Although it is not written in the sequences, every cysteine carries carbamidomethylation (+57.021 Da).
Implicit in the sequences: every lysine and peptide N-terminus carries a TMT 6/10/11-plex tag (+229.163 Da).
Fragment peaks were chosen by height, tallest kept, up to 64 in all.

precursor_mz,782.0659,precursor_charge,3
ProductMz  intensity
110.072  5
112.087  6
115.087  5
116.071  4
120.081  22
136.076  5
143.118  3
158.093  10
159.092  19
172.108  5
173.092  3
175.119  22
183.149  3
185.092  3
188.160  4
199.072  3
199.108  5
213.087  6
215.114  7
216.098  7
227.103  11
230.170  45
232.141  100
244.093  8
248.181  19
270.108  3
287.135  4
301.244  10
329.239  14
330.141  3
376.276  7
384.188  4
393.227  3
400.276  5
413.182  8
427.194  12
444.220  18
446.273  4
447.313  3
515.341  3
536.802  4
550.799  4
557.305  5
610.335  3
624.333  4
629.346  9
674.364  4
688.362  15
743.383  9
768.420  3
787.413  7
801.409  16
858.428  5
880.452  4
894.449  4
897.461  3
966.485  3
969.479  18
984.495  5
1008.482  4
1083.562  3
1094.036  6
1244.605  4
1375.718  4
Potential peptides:
1. VAGGDRESVFQPEWLPDGR [high]
Molecular formula: C101[13C]4H159N28[15N]O32
Theoretical neutral mass: 2343.1810 Da
Precursor mass error: -2.2 ppm
Explained intensity: 77%
Precursor neutral mass: 2343.176 Da
Peak assignments: 112.09 (immonium R-NH3); 120.08 (immonium F); 158.09 (y1-NH3); 159.09 (immonium W); 175.12 (y1); 185.09 (int PD-CO); 199.11 (int PE-CO); 213.09 (int PD); 215.11 (y2-NH3); 227.10 (int PE); 230.17 (tag ion); 232.14 (y2); 270.11 (int PDG); 301.24 (a1); 329.24 (b1); 330.14 (y3-NH3); 393.23 (b6^2); 400.28 (b2); 413.18 (int PEW); 427.19 (y4-NH3); 444.22 (y4); 550.80 (b9^2); 557.31 (y5); 624.33 (b10^2); 629.35 (b5); 688.36 (b11^2); 743.38 (y6); 768.42 (b6-NH3); 801.41 (b13^2); 858.43 (y14^2); 894.45 (b14^2); 897.46 (b7-NH3); 969.48 (y8); 984.50 (b8-NH3); 1008.48 (y18^2); 1083.56 (b9-NH3); 1244.61 (y10); 1375.72 (b11)

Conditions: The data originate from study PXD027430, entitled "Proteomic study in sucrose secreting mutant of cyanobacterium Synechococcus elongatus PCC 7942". Sample from Synechococcus elongatus PCC 7942 = FACHB-805. The sample: strain: PCC 7942. Enzyme: trypsin. The experiment used Q Exactive HF as its mass spectrometer.